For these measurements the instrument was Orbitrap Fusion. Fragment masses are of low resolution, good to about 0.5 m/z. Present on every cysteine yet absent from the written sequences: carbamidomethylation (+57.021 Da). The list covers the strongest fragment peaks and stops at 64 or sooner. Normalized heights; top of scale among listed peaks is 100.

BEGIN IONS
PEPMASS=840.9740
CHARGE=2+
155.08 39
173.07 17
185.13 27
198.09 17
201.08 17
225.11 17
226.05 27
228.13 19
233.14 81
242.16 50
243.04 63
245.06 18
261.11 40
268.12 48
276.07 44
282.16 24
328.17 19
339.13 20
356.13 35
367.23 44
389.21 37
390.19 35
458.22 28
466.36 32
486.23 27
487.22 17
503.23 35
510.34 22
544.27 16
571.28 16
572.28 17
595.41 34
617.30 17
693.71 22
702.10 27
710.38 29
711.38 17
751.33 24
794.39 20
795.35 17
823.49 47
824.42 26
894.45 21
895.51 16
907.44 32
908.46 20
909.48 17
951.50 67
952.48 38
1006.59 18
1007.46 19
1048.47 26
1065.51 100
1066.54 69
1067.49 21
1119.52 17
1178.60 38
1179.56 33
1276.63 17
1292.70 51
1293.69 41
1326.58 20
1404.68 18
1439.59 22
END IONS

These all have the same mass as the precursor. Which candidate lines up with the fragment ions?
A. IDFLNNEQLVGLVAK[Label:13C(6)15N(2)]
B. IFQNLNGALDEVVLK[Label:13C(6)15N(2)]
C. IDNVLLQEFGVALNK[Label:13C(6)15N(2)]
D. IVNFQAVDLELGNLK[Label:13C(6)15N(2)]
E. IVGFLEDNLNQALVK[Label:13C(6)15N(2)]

B = IFQNLNGALDEVVLK[Label:13C(6)15N(2)]. Matched ions (b and y): 2 for A, 15 for B, 1 for C, 4 for D and 3 for E.

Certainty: 99%
Peak annotations: y10 (1065.51) | a2 (233.14) | y10 iso1 (1066.54) | y9 (951.50) | b2-H2O (243.04) | y12 (1292.70) | y2 (268.12) | y7 (823.49) | y3 (367.23) | y12 iso1 (1293.69) | b2 (261.11) | y1 (155.08) | y9 iso1 (952.48) | y11 (1178.60) | b3 (389.21) | b4 (503.23) | y5 (595.41) | y11 iso1 (1179.56) | y4 (466.36) | y6 (710.38) | b4-NH3 (486.23) | y10-NH3 (1048.47) | y7 iso1 (824.42) | y8 (894.45) | y6 iso1 (711.38)